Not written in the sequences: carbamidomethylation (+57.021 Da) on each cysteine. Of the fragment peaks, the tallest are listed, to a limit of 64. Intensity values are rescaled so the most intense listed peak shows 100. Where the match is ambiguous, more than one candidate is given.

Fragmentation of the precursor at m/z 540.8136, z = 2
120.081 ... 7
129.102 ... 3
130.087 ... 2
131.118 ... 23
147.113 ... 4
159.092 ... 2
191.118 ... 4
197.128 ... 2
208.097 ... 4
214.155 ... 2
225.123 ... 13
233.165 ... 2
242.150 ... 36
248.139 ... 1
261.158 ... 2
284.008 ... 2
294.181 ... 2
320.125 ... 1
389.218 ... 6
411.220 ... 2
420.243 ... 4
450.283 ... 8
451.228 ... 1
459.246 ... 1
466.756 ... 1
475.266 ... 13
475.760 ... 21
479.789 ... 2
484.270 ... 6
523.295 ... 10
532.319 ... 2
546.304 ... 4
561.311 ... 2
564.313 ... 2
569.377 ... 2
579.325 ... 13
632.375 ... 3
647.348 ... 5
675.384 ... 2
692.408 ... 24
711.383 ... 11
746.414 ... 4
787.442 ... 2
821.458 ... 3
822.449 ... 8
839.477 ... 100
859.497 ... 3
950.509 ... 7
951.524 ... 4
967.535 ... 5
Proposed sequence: LQFLERFK
Match confidence: near certain, 99%
Precursor mass error: -0.1 ppm; Intensity explained: 76%; Cleavages seen: 7 of 7; Organism: Homo sapiens; Neutral mass: 1079.613 Da; Stretches of unproven order: none
Marked peaks: 120.081 -> immonium F, 129.102 -> y1-H2O, 130.087 -> y1-NH3, 147.113 -> y1, 214.155 -> a2, 225.123 -> b2-NH3, 233.165 -> int(FL-CO), 242.150 -> b2, 261.158 -> int(FL), 294.181 -> y2, 389.218 -> b3, 420.243 -> y6++, 450.283 -> y3, 459.246 -> b7-NH3++, 475.266 -> y7-H2O++, 475.760 -> y7-NH3++, 484.270 -> y7++, 546.304 -> int(FLER), 561.311 -> y4-H2O, 579.325 -> y4, 675.384 -> y5-NH3, 692.408 -> y5, 787.442 -> b6, 822.449 -> y6-NH3, 839.477 -> y6, 950.509 -> y7-NH3, 967.535 -> y7

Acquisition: The specimen is from Homo sapiens. The peptides come from proteins digested with trypsin. The fragments were produced by HCD.